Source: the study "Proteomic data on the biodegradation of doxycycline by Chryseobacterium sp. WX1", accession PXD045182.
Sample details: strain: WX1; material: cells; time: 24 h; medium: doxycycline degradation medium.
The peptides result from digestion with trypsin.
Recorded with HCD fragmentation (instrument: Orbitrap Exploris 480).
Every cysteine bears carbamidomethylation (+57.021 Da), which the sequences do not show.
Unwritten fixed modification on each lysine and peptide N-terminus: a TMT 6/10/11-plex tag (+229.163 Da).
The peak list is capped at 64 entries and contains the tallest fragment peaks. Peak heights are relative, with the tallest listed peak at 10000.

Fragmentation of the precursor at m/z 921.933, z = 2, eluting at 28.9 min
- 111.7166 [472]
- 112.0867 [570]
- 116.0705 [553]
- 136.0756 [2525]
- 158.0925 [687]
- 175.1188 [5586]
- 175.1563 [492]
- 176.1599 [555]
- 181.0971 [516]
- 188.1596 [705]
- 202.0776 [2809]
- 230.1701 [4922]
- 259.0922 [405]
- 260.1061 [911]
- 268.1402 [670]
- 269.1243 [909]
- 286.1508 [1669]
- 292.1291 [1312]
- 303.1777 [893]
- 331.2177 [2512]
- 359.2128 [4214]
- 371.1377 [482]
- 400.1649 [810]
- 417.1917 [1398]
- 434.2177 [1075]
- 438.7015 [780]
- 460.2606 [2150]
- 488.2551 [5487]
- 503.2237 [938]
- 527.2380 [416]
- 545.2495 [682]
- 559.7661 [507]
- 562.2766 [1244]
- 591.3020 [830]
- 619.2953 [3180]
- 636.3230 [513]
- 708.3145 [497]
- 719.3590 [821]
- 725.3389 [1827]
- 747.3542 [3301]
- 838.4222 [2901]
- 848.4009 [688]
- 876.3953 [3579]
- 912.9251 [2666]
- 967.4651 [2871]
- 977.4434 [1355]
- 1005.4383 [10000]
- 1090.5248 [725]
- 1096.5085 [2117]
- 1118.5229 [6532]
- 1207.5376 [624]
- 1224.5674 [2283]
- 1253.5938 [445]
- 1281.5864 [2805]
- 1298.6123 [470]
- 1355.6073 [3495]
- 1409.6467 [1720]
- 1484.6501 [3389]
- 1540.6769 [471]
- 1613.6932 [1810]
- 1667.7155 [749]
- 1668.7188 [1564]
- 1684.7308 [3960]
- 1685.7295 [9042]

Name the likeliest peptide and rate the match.
EEMQEEIYQMQR
Confidence: very strong, 99%

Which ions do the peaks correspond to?
112.0867 (imm(R-NH3)) | 136.0756 (imm(Y)) | 158.0925 (y1-NH3) | 175.1188 (y1) | 230.1701 (intact tag) | 259.0922 (internal EE) | 260.1061 (internal MQ) | 286.1508 (y2-NH3) | 292.1291 (internal YQ) | 303.1777 (y2) | 331.2177 (a1) | 359.2128 (b1) | 417.1917 (y3-NH3) | 434.2177 (y3) | 460.2606 (a2) | 488.2551 (b2) | 545.2495 (y4-NH3) | 562.2766 (y4) | 591.3020 (a3) | 619.2953 (b3) | 708.3145 (y5-NH3) | 719.3590 (a4) | 725.3389 (y5) | 747.3542 (b4) | 838.4222 (y6) | 848.4009 (a5) | 876.3953 (b5) | 912.9251 (prec-H2O++) | 967.4651 (y7) | 977.4434 (a6) | 1005.4383 (b6) | 1090.5248 (a7) | 1096.5085 (y8) | 1118.5229 (b7) | 1207.5376 (y9-NH3) | 1224.5674 (y9) | 1253.5938 (a8) | 1281.5864 (b8) | 1355.6073 (y10) | 1409.6467 (b9) | 1484.6501 (y11) | 1540.6769 (b10)

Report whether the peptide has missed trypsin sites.
Zero.

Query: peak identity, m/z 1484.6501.
For m/z 1484.6501, the assignment is y11: the last 11 residues (EMQEEIYQMQR), charge 1+.

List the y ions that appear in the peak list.
y1, y2, y3, y4, y5, y6, y7, y8, y9, y10 and y11.

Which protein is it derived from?
Transcription elongation factor, GreA/GreB family (EG352_10625, A0AAD0YVT1, Chryseobacterium indologenes), residues 51 to 62 (other genes whose proteins hold it: 4).